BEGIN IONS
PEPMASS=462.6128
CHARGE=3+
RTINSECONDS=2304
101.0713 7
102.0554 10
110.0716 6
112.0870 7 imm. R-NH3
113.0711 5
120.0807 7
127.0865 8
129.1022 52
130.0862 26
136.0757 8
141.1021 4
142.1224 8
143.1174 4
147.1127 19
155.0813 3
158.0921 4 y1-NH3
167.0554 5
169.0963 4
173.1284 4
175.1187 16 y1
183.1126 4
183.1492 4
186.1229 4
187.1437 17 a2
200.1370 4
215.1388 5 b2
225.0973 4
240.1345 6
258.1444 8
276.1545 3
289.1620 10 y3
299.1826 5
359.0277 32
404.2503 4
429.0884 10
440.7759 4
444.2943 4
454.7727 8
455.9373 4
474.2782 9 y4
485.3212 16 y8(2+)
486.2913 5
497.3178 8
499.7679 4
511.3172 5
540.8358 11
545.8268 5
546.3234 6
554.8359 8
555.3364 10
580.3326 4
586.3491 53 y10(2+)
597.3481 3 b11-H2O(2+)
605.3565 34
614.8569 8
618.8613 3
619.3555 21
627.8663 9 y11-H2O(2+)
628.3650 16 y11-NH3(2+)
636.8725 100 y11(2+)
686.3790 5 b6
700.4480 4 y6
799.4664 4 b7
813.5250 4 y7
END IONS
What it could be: {"ITSDRLLIK[Carbamidomethyl]GGR": "75%"}

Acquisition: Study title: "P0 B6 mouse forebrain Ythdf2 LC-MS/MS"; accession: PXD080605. Taxonomy: Mus musculus. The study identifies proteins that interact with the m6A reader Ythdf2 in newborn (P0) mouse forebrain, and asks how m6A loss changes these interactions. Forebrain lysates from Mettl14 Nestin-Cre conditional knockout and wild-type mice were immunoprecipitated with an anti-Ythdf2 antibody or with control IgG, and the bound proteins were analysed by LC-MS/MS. Recorded for this sample: strain: C57BL/6; material: forebrain; time: postnatal day 0; genotype: wild type; treatment: Ythdf2 antibody pull-down; extract: co-immunoprecipitation, in-gel digest. Digestion of the proteins employed trypsin. MS/MS on Q Exactive Plus, fragmentation by HCD.